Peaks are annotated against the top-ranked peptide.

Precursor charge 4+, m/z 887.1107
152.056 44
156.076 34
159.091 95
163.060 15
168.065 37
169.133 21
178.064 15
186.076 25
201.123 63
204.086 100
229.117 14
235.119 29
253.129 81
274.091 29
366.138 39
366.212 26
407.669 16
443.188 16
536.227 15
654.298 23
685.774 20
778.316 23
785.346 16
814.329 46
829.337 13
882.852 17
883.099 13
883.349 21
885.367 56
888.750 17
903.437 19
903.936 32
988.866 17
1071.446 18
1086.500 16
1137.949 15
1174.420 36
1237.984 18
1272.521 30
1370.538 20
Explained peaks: 156.076 is y1+ | 253.129 is y2+ | 366.212 is y3+ | 654.298 is y5+ | 814.329 is y6+ | 407.669 is y6++ | 885.367 is y7+ | 443.188 is y7++ | 1071.446 is y8+ | 536.227 is y8++ | 1272.521 is y11+ | 785.346 is y14++ | 229.117 is b2+ | 1174.420 is b10+ | 1370.538 is b12+ | 685.774 is b12++ | 778.316 is b14++ | 988.866 is b17++ | 1237.984 is b23++ | 235.119 is y2-H2O+ | 201.123 is a2+ | 882.852 is precursor-NH3++++ | 159.091 is immonium W | 883.099 is precursor-NH3++++ isotope | 883.349 is precursor-NH3++++ 2nd isotope
Candidate: DIGC(+57.02)DQHTSC(+57.02)PVGQTC(+57.02)C(+57.02)PSLGGSWAC(+57.02)C(+57.02)QLPH
Chance of being right: 90%
Not ruled out: none
Mods: carbamidomethylation on C4, carbamidomethylation on C10, carbamidomethylation on C16, carbamidomethylation on C17, carbamidomethylation on C26 and carbamidomethylation on C27
Theoretical neutral mass: 3544.4145 Da
Precursor mass error: -0.2 ppm
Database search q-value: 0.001
Order not fixed by the main ion series: D1-I2, G3-C10, P11-V12, G13-Q14, T15-C17, P18-L20, G21-S23, C27-Q28

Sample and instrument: The protease used was trypsin. Fragmentation method: HCD.